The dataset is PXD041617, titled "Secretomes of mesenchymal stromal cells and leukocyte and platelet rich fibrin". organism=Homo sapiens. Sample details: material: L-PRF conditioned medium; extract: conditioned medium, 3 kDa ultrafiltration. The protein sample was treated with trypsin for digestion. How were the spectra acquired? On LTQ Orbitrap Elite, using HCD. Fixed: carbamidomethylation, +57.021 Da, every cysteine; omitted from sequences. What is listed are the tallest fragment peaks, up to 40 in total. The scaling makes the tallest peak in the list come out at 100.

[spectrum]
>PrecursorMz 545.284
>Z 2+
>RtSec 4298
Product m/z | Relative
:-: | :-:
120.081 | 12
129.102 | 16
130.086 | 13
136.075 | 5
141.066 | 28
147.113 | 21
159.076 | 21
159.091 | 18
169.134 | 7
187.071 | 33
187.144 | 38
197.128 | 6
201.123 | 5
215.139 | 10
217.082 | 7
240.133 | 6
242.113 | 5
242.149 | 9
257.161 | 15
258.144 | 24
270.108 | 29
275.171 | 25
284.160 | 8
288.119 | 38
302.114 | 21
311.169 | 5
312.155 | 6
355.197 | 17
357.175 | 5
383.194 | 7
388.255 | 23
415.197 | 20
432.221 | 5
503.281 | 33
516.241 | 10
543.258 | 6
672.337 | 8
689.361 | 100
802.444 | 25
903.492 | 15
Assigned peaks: y5 689.361 | int TL-CO 187.144 | b3 288.119 | b2 187.071 | y4 503.281 | b3-H2O 270.108 | y6 802.444 | y2 275.171 | y2-NH3 258.144 | y3 388.255 | y1 147.113 | int WD 302.114 | a2 159.076 | int LWD 415.197 | imm(W) 159.091 | y1-H2O 129.102 | y7 903.492 | y2-H2O 257.161 | y1-NH3 130.086 | int TL 215.139 | int DTLW 516.241 | int IQ 242.149 | y5-NH3 672.337 | int DT 217.082 | b4-H2O 383.194 | int TL-H2O 197.128 | int WDIQ 543.258 | int DIQ 357.175
Candidate peptides:
1. ADTLWDIQK	confident
PTMs: none
Molecular formula: C49H76N12O16
Explained intensity: 85%
Bond coverage: 7 of 8
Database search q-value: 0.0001
Protein's organism: Homo sapiens
Neutral mass: 1088.553 Da